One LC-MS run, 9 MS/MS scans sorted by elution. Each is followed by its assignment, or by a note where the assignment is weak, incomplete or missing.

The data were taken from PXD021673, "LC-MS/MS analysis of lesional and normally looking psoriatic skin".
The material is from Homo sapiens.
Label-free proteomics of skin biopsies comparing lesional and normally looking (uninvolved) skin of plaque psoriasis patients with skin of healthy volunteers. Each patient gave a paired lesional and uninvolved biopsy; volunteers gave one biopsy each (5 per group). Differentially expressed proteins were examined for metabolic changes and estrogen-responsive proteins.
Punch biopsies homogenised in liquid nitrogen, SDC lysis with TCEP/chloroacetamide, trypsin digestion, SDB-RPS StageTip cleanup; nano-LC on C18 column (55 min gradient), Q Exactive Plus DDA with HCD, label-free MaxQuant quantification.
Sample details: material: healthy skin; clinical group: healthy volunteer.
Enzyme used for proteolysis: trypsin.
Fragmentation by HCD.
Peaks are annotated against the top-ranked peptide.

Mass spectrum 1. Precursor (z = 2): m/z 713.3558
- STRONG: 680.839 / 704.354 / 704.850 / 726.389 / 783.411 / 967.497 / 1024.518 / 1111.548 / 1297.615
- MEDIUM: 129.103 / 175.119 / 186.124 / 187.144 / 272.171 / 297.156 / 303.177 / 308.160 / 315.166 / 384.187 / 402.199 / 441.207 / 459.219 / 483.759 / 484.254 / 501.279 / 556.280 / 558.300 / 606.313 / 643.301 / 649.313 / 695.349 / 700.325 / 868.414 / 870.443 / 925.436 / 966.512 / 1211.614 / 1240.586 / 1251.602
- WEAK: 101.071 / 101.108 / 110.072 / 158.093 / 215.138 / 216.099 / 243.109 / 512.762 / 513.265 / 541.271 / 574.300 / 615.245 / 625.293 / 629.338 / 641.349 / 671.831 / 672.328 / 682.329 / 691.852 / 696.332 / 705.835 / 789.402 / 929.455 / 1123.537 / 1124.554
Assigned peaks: 101.108 = a1 | 158.093 = y1-NH3 | 175.119 = y1 | 186.124 = b2 | 297.156 = b3-H2O | 303.177 = y3 | 315.166 = b3 | 384.187 = b4-H2O | 402.199 = b4 | 441.207 = b5-H2O | 459.219 = b5 | 484.254 = y11++ | 501.279 = y5 | 512.762 = y12++ | 513.265 = y12++ iso1 | 541.271 = y6-NH3 | 558.300 = y6 | 625.293 = b7-H2O | 629.338 = y7 | 643.301 = b7 | 649.313 = y15++ | 672.328 = a8 | 700.325 = b8 | 704.354 = prec-H2O++ | 704.850 = prec-NH3++ | 726.389 = y8 | 783.411 = y9 | 868.414 = b10 | 870.443 = y10 | 925.436 = b11 | 967.497 = y11 | 1024.518 = y12 | 1111.548 = y13 | 1123.537 = b13 | 1240.586 = y14 | 1251.602 = b15 | 1297.615 = y15
Sequence: KGESGPSGPAGPTGAR
Probability correct: 0.99
Formula: C58H96N20O22 | Explained intensity: 66% | Residues the ladder does not order: P12-T13, G14-A15

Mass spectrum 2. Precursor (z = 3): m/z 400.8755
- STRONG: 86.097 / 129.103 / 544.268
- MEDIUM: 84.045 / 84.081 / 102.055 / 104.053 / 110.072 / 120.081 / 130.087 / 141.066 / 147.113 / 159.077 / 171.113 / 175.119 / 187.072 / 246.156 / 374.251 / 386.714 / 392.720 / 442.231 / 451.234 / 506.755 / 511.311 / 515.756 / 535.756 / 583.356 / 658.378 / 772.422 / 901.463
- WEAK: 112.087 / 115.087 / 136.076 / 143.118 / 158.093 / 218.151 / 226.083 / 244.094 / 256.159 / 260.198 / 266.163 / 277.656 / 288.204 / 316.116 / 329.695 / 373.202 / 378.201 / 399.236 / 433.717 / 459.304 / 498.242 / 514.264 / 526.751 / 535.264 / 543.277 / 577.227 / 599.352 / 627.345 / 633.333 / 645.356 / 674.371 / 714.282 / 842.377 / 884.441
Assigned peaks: 84.045 = Imm-E-H2O | 84.081 = Imm-K-NH3 | 86.097 = Imm-L/I | 102.055 = Imm-E | 110.072 = Imm-H | 112.087 = Imm-R-NH3 | 120.081 = Imm-F | 143.118 = a2 | 158.093 = y1-NH3 | 159.077 = internal GE-CO | 171.113 = b2 | 175.119 = y1 | 187.072 = internal GE | 244.094 = internal Q[Deamidated]N | 246.156 = y2 | 256.159 = y4++ | 266.163 = internal HK | 316.116 = internal GEQ[Deamidated] | 329.695 = y5++ | 374.251 = y3 | 378.201 = y6-NH3++ | 386.714 = y6++ | 451.234 = y7++ | 506.755 = y8-H2O++ | 511.311 = y4 | 515.756 = y8++ | 535.264 = y9-H2O++ | 535.756 = y9-NH3++ | 544.268 = y9++ | 658.378 = y5 | 772.422 = y6 | 884.441 = y7-NH3 | 901.463 = y7
Sequence: LGEQ[Deamidated]NFHKAR
Probability correct: 0.98
Formula: C52H81N17O16 | Explained intensity: 74% | Residues the ladder does not order: none

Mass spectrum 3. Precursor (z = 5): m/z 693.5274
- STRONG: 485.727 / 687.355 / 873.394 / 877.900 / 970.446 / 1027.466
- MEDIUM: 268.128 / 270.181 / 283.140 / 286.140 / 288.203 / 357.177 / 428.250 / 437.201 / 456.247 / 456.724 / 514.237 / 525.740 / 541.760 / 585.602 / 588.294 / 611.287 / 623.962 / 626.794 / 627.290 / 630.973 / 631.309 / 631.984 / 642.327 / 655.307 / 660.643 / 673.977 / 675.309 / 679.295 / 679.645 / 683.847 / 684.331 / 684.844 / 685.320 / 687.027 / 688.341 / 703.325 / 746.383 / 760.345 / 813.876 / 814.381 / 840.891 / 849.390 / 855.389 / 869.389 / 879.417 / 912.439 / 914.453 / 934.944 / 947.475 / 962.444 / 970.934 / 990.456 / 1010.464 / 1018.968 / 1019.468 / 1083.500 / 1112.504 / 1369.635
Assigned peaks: 268.128 = internal P[Oxidation]GP | 283.140 = internal QGP | 437.201 = y9++ | 485.727 = y10++ | 514.237 = y11++ | 688.341 = y22+++ | 703.325 = y7 | 760.345 = y8 | 855.389 = y9-H2O | 873.394 = y9 | 970.446 = y10 | 1027.466 = y11
Sequence: GNSGEP[Oxidation]GAP[Oxidation]GSKGDTGAKGEP[Oxidation]GPVGVQGPP[Oxidation]GP[Oxidation]AGEEGK
Probability correct: 0.15
Other possibilities: GNSGEP[Oxidation]GAPGSKGDTGAKGEP[Oxidation]GP[Oxidation]VGVQGPP[Oxidation]GP[Oxidation]AGEEGK [0.05]; GNSGEPGAP[Oxidation]GSKGDTGAKGEP[Oxidation]GP[Oxidation]VGVQGPP[Oxidation]GP[Oxidation]AGEEGK [0.05]
The site of the modification is ambiguous.

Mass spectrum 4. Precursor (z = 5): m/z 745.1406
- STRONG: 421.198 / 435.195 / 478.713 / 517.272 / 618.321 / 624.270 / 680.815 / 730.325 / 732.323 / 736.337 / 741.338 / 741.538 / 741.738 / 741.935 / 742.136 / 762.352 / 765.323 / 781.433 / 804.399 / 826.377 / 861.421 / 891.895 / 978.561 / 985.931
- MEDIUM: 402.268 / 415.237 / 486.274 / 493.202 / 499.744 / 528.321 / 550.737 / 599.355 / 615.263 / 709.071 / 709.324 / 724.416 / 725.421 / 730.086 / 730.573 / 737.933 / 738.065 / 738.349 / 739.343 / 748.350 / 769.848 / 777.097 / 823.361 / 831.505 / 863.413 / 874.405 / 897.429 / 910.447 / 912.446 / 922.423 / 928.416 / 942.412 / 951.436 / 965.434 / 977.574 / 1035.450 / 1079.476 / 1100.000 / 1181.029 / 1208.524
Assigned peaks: 435.195 = b9++ | 478.713 = b10++ | 499.744 = y9++ | 517.272 = y5 | 550.737 = b12++ | 615.263 = b13-H2O++ | 618.321 = y6 | 624.270 = b13++ | 680.815 = b14++ | 732.323 = b8 | 741.338 = prec-H2O^5 | 741.538 = prec-NH3^5 | 741.738 = prec-NH3^5 iso1 | 741.935 = prec-NH3^5 iso2 | 742.136 = prec-NH3^5 iso3 | 762.352 = b15++ | 804.399 = y7 | 823.361 = y15++ | 826.377 = b16++ | 861.421 = y8 | 874.405 = y23+++ | 891.895 = y16++ | 922.423 = y25+++ | 942.412 = y17++ | 951.436 = y26+++ | 985.931 = y18++ | 1181.029 = y21++
Sequence: GRSGETSGHSGSFLYQVSTHEQSESSHGWTGPSTR selected as M+1
Probability correct: 0.99
Formula: C155H230N50O58 | Explained intensity: 58% | Residues the ladder does not order: G1-G8, G11-S12, E21-S26, G31-R35

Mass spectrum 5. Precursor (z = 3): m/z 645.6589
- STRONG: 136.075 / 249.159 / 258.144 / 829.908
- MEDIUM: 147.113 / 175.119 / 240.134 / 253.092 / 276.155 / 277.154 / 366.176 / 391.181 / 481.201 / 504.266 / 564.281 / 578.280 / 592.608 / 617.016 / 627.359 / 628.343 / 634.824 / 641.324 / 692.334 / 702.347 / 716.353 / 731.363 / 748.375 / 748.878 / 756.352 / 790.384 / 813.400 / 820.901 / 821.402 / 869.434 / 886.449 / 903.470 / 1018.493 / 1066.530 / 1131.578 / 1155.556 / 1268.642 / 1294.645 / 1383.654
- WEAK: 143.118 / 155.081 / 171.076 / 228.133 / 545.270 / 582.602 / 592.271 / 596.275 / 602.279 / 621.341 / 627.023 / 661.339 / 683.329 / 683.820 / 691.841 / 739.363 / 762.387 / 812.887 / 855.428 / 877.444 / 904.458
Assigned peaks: 136.075 = Imm-Y | 147.113 = y1 | 249.159 = a2 | 253.092 = internal DH | 258.144 = y2-H2O | 276.155 = y2 | 277.154 = b2 | 366.176 = internal IDH | 391.181 = y3 | 481.201 = internal DHID | 504.266 = y4 | 641.324 = y5 | 691.841 = y11++ | 716.353 = b11++ | 748.375 = y12++ | 748.878 = y12++ iso1 | 756.352 = y6 | 820.901 = y13-H2O++ | 821.402 = b13-H2O++ | 829.908 = y13++ | 869.434 = y7 | 877.444 = y14-H2O++ | 886.449 = y14++ | 1066.530 = b8 | 1294.645 = b10
Sequence: YLYLRN[Deamidated]NQIDHIDEK
Probability correct: 0.50
Other possibilities: YLYLRNNQ[Deamidated]IDHIDEK [0.25]; YLYLRNN[Deamidated]QIDHIDEK [0.20]
The site of the modification is ambiguous.

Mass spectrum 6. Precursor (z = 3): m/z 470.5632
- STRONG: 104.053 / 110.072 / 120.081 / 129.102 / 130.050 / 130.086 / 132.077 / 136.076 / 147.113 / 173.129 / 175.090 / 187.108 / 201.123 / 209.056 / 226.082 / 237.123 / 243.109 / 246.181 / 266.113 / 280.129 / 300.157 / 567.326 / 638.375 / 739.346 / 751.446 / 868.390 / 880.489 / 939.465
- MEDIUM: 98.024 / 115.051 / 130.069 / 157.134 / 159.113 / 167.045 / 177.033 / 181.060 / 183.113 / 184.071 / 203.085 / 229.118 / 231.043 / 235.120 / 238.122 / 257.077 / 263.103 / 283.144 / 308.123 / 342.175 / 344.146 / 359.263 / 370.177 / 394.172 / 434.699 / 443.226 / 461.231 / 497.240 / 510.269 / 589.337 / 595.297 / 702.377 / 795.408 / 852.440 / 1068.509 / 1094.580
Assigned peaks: 129.102 = y1-H2O | 130.086 = y1-NH3 | 147.113 = y1 | 226.082 = b2-NH3 | 243.109 = b2 | 246.181 = y2 | 342.175 = b3 | 359.263 = y3 | 434.699 = y5++ | 868.390 = y5 | 1068.509 = y7
Sequence: NQVSLTC[Glutathione]LVK
Probability correct: 0.85
Formula: C57H100N16O21S2 | Explained intensity: 23% | Residues the ladder does not order: N1-Q2, S4-L5, T6-C7

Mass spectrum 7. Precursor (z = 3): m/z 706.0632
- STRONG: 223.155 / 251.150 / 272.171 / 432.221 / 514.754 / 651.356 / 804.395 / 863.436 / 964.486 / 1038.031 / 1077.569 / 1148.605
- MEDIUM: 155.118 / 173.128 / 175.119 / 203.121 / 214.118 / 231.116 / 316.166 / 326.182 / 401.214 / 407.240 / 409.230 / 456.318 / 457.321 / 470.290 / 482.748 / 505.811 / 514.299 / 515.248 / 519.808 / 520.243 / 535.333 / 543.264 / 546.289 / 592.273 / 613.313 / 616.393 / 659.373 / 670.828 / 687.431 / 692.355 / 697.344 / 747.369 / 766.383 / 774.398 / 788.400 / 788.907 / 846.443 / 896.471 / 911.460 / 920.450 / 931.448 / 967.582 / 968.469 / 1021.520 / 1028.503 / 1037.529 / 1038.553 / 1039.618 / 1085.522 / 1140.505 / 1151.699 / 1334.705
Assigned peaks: 175.119 = y1 | 223.155 = a2 | 251.150 = b2 | 272.171 = y2 | 326.182 = y5++ | 401.214 = y3 | 407.240 = b4 | 432.221 = y7++ | 482.748 = y8++ | 514.299 = y4 | 519.808 = b10++ | 535.333 = b5 | 592.273 = internal PDHLE | 616.393 = b6-H2O | 651.356 = y5 | 766.383 = y6 | 863.436 = y7 | 964.486 = y8 | 1077.569 = y9 | 1148.605 = y10 | 1151.699 = b11 | 1334.705 = y12
Sequence: HLGVKVFSVAITPDHLEPR selected as M+1
Probability correct: 0.99
Formula: C97H155N27O26 | Explained intensity: 51% | Residues the ladder does not order: H1-L2, G3-V4, V6-F7, S8-V9

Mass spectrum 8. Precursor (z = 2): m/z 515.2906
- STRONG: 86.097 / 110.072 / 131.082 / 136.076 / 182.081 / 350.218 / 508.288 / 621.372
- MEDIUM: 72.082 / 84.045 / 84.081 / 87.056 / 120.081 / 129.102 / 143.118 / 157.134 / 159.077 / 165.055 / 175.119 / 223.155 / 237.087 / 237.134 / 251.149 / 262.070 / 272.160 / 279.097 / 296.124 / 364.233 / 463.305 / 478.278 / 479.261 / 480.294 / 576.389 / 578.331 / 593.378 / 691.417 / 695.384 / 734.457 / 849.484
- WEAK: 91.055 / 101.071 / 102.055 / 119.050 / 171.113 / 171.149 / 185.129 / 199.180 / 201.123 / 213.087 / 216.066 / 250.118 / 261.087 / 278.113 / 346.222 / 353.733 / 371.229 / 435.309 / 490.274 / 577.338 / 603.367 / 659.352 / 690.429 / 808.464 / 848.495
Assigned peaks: 72.082 = Imm-V | 86.097 = Imm-L/I | 87.056 = Imm-N | 110.072 = Imm-H | 131.082 = a2 | 136.076 = Imm-Y | 157.134 = internal AI-CO | 159.077 = b2 | 182.081 = y1 | 185.129 = internal AI | 223.155 = internal HL-CO | 237.134 = internal VH | 251.149 = internal HL | 272.160 = b3 | 278.113 = y2-H2O | 279.097 = y2-NH3 | 296.124 = y2 | 350.218 = internal IVH | 364.233 = internal HLI | 371.229 = b4 | 463.305 = internal IVHL | 478.278 = internal HLIN | 480.294 = a5 | 490.274 = b5-H2O | 508.288 = b5 | 593.378 = a6 | 603.367 = b6-H2O | 621.372 = b6 | 659.352 = y5 | 734.457 = b7 | 848.495 = b8
Sequence: SAIVHLINY
Probability correct: 0.99
Formula: C48H76N12O13 | Explained intensity: 74% | Residues the ladder does not order: S1-A2

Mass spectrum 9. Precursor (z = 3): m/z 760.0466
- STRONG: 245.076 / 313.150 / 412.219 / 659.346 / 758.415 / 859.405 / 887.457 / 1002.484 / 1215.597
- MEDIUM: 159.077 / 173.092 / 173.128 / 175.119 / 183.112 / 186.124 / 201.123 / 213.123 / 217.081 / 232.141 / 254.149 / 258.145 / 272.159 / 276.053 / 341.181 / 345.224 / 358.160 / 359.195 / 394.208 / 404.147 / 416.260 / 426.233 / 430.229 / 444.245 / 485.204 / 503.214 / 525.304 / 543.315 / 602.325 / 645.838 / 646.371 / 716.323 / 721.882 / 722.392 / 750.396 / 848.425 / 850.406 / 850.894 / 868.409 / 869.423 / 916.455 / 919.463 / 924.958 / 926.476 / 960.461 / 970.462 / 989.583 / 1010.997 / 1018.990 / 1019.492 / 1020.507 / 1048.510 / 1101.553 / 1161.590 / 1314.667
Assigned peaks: 175.119 = y1 | 232.141 = y2 | 254.149 = internal AVT-H2O | 272.159 = internal AVT | 345.224 = y3 | 358.160 = internal VEE | 359.195 = internal AVTS | 412.219 = b5-H2O | 416.260 = y4 | 430.229 = b5 | 525.304 = b6-H2O | 543.315 = b6 | 602.325 = y6 | 659.346 = y7 | 970.462 = y10-H2O
Sequence: AAVTSLWSKMN[Deamidated]VEEAGGEALGR selected as M+1
Probability correct: 0.85
Formula: C97H157N27O34S | Explained intensity: 29% | Residues the ladder does not order: A1-S5, W7-A15, G17-E18